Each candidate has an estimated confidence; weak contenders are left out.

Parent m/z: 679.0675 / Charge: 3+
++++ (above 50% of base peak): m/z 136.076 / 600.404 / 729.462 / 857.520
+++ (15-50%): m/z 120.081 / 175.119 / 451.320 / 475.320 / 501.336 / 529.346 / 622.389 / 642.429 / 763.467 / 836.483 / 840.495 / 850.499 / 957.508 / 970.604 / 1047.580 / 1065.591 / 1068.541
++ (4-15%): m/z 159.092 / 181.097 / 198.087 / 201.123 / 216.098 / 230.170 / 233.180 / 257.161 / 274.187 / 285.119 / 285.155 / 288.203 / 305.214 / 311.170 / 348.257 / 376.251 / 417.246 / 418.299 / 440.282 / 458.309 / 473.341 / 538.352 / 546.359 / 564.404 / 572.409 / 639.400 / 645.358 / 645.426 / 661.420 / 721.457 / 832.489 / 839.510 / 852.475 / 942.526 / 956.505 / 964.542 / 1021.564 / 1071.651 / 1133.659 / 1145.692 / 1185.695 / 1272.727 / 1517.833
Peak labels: 136.076 immonium Y, 175.119 y1, 198.087 NT-H2O internal, 201.123 SL internal, 216.098 NT internal, 257.161 y2-NH3, 274.187 y2, 305.214 whole tag, 458.309 y4, 473.341 a2, 501.336 b2, 529.346 y5, 572.409 a3, 600.404 b3, 642.429 y6, 729.462 y7, 763.467 b4, 832.489 b5-H2O, 839.510 y8-H2O, 840.495 y8-NH3, 850.499 b5, 857.520 y8, 964.542 b6, 970.604 y9, 1047.580 b7-H2O, 1065.591 b7, 1071.651 y10, 1185.695 y11, 1272.727 y12, 1517.833 y14-NH3
Suggested sequence: (+304.21)-PVVYSNTIQSLAAIVR
Confidence: firm, 99%
Chemical formula: C86[13C]7H156N22[15N]2O26 | Calculated mass: 2034.1798 Da | Precursor mass error: +0.4 ppm | Backbone bonds with an ion: 13 of 15 | From protein: Guanine nucleotide-binding protein G(o) subunit alpha (Gnao1, P59215) | Location: 71-86 | Protein's organism: Rattus norvegicus | Residues the ladder does not order: P1-V2, A13-I14

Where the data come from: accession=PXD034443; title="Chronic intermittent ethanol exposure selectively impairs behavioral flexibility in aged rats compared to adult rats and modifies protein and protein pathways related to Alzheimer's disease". Sample species: Rattus norvegicus. Conditions of this sample: material: hippocampus; time: aged (70 weeks old at start); tmt mix: ethanol gavage and water gavage rats; fraction: 21. Digested with trypsin. Recorded on Q Exactive HF.